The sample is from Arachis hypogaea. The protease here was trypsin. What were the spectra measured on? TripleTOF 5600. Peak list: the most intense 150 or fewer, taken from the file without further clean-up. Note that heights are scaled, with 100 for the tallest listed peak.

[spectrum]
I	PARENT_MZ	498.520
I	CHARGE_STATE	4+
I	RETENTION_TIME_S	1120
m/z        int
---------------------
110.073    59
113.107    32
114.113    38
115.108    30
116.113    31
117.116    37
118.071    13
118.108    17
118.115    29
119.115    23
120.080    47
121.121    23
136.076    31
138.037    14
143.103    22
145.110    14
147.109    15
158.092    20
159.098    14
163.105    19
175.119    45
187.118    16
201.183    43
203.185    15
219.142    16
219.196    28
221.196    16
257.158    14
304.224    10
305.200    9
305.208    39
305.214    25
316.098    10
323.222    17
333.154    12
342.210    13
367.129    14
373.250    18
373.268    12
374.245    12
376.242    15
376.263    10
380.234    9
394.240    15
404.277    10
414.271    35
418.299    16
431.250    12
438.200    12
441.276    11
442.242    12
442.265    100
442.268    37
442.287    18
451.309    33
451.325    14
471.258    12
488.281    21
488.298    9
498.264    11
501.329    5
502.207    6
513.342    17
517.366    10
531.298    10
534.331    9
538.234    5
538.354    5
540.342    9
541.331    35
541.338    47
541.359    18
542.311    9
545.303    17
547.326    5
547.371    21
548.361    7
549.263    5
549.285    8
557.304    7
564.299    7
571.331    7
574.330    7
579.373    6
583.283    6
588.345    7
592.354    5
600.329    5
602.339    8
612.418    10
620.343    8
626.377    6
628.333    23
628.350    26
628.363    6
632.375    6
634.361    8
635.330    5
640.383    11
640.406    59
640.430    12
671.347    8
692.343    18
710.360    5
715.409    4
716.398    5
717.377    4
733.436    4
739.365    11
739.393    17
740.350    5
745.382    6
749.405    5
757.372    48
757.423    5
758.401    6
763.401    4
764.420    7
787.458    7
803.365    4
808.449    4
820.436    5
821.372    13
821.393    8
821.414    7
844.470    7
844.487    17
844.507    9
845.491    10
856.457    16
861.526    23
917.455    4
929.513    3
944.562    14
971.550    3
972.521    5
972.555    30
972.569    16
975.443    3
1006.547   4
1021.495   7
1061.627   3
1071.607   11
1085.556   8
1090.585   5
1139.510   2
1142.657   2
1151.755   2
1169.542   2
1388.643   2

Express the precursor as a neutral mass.
1990.051 Da. Working: subtract the proton mass 1.00728 from the m/z, then multiply by 4.

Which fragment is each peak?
{"175.12": "y1+", "373.25": "y3+", "488.28": "y4+", "692.34": "y6+", "821.37": "y7+", "442.27": "b1+", "541.34": "b2+", "640.41": "b3+", "787.46": "b4+", "394.24": "b4++", "844.51": "b5+", "972.56": "b6+", "1071.61": "b7+", "158.09": "y1-NH3+", "257.16": "y2-NH3+", "471.26": "y4-NH3+", "803.37": "y7-H2O+", "414.27": "a1+", "513.34": "a2+", "612.42": "a3+", "944.56": "a6+", "333.15": "int FGQ", "110.07": "imm H", "305.21": "cleaved tag", "113.11": "reporter ion", "114.11": "reporter ion", "115.11": "reporter ion", "116.11": "reporter ion", "117.12": "reporter ion", "118.11": "reporter ion", "118.12": "reporter ion", "119.12": "reporter ion", "121.12": "reporter ion"}

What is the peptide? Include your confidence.
(+304.21)-HVVFGQVVEGM(+15.99)DVVR (prob. 99%)

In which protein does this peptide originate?
Peptidyl-prolyl cis-trans isomerase (Ahy_A09g041385, A0A445BCL3), residues 133 to 147.